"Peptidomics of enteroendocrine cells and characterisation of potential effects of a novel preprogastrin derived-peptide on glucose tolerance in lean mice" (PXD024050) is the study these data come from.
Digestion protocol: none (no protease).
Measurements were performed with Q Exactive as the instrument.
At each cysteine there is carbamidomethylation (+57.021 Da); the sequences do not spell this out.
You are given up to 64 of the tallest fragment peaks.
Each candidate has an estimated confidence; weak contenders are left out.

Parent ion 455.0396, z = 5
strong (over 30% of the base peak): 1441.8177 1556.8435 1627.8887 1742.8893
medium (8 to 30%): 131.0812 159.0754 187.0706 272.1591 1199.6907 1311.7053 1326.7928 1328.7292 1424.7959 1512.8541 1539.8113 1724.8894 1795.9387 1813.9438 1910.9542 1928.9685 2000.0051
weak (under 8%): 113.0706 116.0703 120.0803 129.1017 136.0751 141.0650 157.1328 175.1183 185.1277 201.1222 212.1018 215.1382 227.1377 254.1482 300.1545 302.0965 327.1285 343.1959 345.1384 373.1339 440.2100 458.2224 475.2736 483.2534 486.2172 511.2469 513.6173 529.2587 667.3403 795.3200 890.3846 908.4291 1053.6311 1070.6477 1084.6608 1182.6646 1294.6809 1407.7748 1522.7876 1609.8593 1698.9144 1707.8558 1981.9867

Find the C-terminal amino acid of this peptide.
D, that is, aspartate.

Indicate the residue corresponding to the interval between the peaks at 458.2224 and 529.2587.
A difference of 71.0363 is observed; it matches alanine (A), residue mass 71.0371.

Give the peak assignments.
m/z 1627.8887: y(13)
m/z 1441.8177: y(11)
m/z 1556.8435: y(12)
m/z 1813.9438: y(15)
m/z 1928.9685: y(16)
m/z 159.0754: b(2)
m/z 1424.7959: y(11)-NH3
m/z 1199.6907: y(9)
m/z 1539.8113: y(12)-NH3
m/z 131.0812: a(2)
m/z 2000.0051: y(17)
m/z 1724.8894: y(14)-H2O
m/z 1328.7292: y(10)
m/z 1311.7053: y(10)-NH3
m/z 1795.9387: y(15)-H2O
m/z 272.1591: b(3)
m/z 1910.9542: y(16)-H2O
m/z 187.0706: internal AD
m/z 1609.8593: y(13)-H2O
m/z 157.1328: internal AL-CO
m/z 458.2224: b(5)
m/z 300.1545: internal LAD
m/z 1981.9867: y(17)-H2O
m/z 141.0650: b(2)-H2O
m/z 185.1277: internal AL
m/z 1182.6646: y(9)-NH3
m/z 343.1959: b(4)
m/z 440.2100: b(5)-H2O
m/z 1070.6477: y(8)
m/z 302.0965: internal DAD
m/z 529.2587: b(6)
m/z 373.1339: internal ADAD
m/z 667.3403: y(17)^3
m/z 511.2469: b(6)-H2O
m/z 1053.6311: y(8)-NH3
m/z 254.1482: b(3)-H2O

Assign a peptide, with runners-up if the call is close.
SALADADADLEERLKNLRRD
Conf.: confident, 99%

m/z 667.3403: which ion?
For m/z 667.3403, the assignment is y(17)^3: the last 17 residues (ADADADLEERLKNLRRD), charge 3+.

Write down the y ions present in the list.
y8, y9, y10, y11, y12, y13, y15, y16 and y17.